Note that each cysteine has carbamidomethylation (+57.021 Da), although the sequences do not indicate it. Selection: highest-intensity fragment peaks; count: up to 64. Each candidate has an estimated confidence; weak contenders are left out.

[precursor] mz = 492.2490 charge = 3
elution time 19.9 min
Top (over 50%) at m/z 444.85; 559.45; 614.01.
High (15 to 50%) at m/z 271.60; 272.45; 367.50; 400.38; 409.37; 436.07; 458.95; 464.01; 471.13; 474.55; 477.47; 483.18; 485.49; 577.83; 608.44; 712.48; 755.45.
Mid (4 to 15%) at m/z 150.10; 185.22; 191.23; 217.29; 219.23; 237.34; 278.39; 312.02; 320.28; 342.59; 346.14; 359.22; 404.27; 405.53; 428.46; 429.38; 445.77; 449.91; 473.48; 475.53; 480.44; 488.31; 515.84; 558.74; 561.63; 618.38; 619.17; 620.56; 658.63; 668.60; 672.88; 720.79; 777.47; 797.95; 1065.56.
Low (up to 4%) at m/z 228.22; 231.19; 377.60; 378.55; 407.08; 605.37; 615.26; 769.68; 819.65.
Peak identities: [(231.19, "b2-H2O"), (320.28, "b3"), (400.38, "b7-H2O^2 or y4-NH3"), (409.37, "b7^2"), (436.07, "y9^2"), (449.91, "b8-H2O^2"), (458.95, "b8^2 or y13^3"), (485.49, "b9-H2O^2"), (488.31, "y5"), (559.45, "y6"), (605.37, "b5"), (614.01, "y12^2"), (658.63, "y7"), (755.45, "y8")]
Plausible peptides:
  TM(ox)AERDPVAAAAQK 99%
Modified residues: oxidation on M2
Molecular formula: C60H103N19O22S
Error: +0.4 ppm
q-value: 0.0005
Measured neutral mass: 1473.725 Da

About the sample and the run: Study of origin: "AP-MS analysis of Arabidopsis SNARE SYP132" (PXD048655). Organism(s): Arabidopsis thaliana. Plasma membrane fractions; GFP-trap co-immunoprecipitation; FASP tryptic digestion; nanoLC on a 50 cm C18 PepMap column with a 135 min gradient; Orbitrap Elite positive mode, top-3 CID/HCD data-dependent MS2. The sample: material: plasma membrane fraction, GFP-trap co-immunoprecipitate. Protein digestion was performed with trypsin. MS/MS on LTQ Orbitrap Elite, fragmentation by CID. Fragment masses are of low resolution, good to about 0.5 m/z.